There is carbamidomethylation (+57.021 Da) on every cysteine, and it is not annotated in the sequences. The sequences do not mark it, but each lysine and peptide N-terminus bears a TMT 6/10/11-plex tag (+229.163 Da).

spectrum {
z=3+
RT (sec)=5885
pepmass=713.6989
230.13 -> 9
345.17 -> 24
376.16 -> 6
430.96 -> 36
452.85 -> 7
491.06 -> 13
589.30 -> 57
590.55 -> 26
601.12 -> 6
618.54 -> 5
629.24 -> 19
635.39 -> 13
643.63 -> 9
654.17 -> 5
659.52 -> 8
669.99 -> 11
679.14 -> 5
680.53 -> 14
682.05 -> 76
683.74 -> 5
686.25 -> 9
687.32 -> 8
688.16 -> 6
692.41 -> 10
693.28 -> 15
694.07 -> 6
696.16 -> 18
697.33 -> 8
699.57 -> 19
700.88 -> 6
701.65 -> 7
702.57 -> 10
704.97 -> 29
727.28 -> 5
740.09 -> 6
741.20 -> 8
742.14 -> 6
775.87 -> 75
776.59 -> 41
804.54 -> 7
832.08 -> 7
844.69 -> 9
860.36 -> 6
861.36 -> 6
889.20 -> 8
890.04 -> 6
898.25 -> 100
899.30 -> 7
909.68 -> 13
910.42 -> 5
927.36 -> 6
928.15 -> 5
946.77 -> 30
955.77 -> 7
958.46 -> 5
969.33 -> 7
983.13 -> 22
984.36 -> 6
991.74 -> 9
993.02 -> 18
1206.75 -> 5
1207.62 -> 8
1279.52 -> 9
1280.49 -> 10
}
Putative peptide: DPQGNYFIDRDGPLFR
Posterior probability: 99%
Modifications: only the fixed ones
Molecular formula: C94[13C]4H144N25[15N]O28
Calculated monoisotopic mass: 2138.0748 Da
Matched intensity: 39%
Source protein: BTB/POZ domain-containing protein KCTD6 (Kctd6, Q8BNL5)
Position in protein: 51-66
Organism: Mus musculus
Observed mass: 2138.075 Da
Residues the ladder does not order: P2-N5, F7-D9, R10-D11, P13-L14
Interpreted peaks: {"b1": 345.17, "y7^2+": 430.96, "y5": 589.30, "y10^2+": 618.54, "y6-18": 686.25, "b5": 741.20, "b11^2+": 775.87, "b12^2+": 804.54, "y7": 860.36, "y15^2+": 898.25, "b14^2+": 909.68, "y8-17": 958.46, "b15^2+": 983.13, "b9": 1279.52}

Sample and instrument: Biological source: Mus musculus. Experimental condition: strain: C57BL/6J background; material: hippocampus; time: postnatal day 20; extract: total proteome (phospho-enrichment flow-through), high-pH reversed-phase fraction; tmt mix: 5 control and 5 Ndr1/2 double knockout hippocampi; fraction: high-pH fraction 4. Enzyme used for proteolysis: trypsin. MS instrument: Orbitrap Eclipse | fragmentation: CID. MS2 resolution: low (0.5 m/z tolerance).